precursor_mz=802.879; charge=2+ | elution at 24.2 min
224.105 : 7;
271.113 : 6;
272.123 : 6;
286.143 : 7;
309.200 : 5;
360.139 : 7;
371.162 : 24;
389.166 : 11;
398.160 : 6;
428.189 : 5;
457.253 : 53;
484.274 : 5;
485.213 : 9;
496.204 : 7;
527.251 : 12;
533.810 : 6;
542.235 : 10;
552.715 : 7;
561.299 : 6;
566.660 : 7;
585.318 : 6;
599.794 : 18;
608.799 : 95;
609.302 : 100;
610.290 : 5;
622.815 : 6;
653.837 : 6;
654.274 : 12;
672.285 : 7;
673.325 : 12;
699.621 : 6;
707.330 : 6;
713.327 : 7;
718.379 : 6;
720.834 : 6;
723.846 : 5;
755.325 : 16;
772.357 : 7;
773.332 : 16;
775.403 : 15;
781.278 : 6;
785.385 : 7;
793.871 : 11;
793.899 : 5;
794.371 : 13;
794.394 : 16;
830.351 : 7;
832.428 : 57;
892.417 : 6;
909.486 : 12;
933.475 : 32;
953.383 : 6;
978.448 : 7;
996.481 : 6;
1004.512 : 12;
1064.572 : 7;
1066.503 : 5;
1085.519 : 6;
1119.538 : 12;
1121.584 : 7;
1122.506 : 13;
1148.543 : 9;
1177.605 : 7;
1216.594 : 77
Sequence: GTTEPDATGGGSGSLAAR
How sure: firm, 99%
Mods: none
Chemical formula: C63H105N21O28
Calculated mass: 1603.7438 Da
Share of listed intensity explained: 59%
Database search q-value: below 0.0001
From protein: Ankyrin repeat domain-containing protein SOWAHA (SOWAHA, Q2M3V2)
Location: 445-462
Taxon: Homo sapiens
Order not fixed by the main ion series: G1-T2, G11-R18
Fragment matches:
- b(4), 389.17
- y(14)-H2O^2, 599.79
- y(14)^2, 608.80
- y(14)^2 isotope, 609.30
- b(7)-H2O, 654.27
- b(7), 672.29
- y(15)^2, 673.33
- y(8), 718.38
- y(16)^2, 723.85
- b(8)-H2O, 755.33
- b(8), 773.33
- y(9), 775.40
- prec-H2O^2, 793.87
- prec-NH3^2, 794.37
- b(9), 830.35
- y(10), 832.43
- y(11), 933.48
- y(12), 1004.51
- y(13), 1119.54
- y(14), 1216.59

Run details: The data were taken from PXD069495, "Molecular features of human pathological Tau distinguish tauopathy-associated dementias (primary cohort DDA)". Sample species: Homo sapiens. Experimental condition: material: cerebral cortex; clinical group: chronic traumatic encephalopathy; extract: sarkosyl-insoluble fraction. Proteolysis was carried out with trypsin. Instrument for these spectra: timsTOF Pro.